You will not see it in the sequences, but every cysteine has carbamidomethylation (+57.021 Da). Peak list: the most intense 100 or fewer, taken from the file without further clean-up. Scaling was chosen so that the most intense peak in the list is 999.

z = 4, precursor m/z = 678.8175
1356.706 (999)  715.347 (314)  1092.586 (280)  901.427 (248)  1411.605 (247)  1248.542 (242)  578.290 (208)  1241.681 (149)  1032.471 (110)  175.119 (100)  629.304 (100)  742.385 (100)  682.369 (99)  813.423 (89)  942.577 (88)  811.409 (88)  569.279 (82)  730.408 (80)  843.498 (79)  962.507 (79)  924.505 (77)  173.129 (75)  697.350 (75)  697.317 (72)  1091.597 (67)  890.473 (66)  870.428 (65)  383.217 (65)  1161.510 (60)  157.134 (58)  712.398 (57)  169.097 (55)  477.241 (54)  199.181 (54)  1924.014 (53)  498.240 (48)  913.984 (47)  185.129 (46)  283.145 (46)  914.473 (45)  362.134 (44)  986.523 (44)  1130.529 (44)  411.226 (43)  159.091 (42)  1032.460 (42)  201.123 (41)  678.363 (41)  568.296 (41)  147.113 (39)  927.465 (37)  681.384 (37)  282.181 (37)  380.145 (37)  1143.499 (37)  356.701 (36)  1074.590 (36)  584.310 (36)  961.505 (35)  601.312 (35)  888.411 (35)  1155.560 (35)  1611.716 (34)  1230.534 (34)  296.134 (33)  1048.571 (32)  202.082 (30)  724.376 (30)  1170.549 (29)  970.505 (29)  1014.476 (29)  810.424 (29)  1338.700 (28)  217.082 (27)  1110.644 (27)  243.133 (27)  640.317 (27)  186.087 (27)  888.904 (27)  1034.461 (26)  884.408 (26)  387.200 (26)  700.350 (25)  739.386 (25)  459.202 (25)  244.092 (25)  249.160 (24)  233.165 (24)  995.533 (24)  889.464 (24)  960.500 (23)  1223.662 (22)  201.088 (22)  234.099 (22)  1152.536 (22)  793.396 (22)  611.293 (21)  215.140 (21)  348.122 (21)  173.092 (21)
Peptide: GTHYGLLANSSSIYSEMWHTQSSR
Conf.: 99%
Other possibilities: none found
PTMs: none
Theoretical neutral mass: 2711.2398 Da
Bonds covered: 16 of 23
Neutral mass: 2711.241 Da
What each peak is: imm. W (159.091) | y1 (175.119) | b3 (296.134) | internal SEM (348.122) | internal YSE-H2O (362.134) | internal YSE (380.145) | b4 (459.202) | y4 (477.241) | y5 (578.290) | a6 (601.312) | b6-H2O (611.293) | b6 (629.304) | y6 (715.347) | b7-H2O (724.376) | b7 (742.385) | b8 (813.423) | y7-NH3 (884.408) | y7 (901.427) | b9 (927.465) | y8 (1032.471) | y9-H2O (1143.499) | y9 (1161.510) | b12-H2O (1170.549) | y10-H2O (1230.534) | y10 (1248.542) | y11 (1411.605) | y13 (1611.716)

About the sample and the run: Sample: Cricetulus griseus. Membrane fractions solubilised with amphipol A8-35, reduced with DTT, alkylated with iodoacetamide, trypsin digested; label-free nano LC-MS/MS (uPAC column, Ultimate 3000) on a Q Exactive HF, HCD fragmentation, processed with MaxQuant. Sample details: strain: CHO cells; material: cells; extract: membrane fraction. Digested with trypsin. The instrument in this experiment was Q Exactive HF. Peaks come from MaxQuant's processed lists, in which most multiply charged fragments are given as 1+.